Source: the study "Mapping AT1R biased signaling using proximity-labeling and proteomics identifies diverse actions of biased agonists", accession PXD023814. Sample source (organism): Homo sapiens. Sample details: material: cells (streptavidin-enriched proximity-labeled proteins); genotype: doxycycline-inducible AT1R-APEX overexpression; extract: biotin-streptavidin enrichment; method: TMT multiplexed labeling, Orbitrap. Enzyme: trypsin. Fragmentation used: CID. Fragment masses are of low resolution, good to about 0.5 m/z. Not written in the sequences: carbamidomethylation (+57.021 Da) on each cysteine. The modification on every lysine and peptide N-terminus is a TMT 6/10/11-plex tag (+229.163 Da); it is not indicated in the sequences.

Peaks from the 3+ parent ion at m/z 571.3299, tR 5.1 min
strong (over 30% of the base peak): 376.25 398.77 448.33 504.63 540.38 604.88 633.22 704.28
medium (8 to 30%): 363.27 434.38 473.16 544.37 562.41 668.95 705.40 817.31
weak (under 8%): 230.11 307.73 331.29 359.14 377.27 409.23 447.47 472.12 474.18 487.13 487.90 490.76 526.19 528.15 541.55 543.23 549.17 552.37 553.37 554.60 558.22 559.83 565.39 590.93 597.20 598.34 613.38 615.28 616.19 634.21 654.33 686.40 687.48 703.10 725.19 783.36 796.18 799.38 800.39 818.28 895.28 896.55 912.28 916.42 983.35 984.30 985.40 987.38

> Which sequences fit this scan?
- TEHQAVLAEQK	secure

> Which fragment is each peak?
376.25: y1
633.22: y3
704.28: y4
817.31: y5
409.23: y5++
916.42: y6
987.38: y7
597.20: b3
725.19: b4
363.27: b4++
398.77: b5++
895.28: b6
448.33: b6++
504.63: b7++
540.38: b8++
604.88: b9++
668.95: b10++
359.14: y1-NH3
615.28: y3-H2O
799.38: y5-H2O
377.27: y1 M+1
598.34: b3 M+1
634.21: y3 M+1
705.40: y4 M+1
818.28: y5 M+1

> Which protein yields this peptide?
ATP-binding cassette sub-family C member 5 (ABCC5, O15440), residues 536 to 546.

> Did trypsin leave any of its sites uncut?
Missed sites: 0.

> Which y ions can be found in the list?
y1, y3, y4, y5, y6 and y7.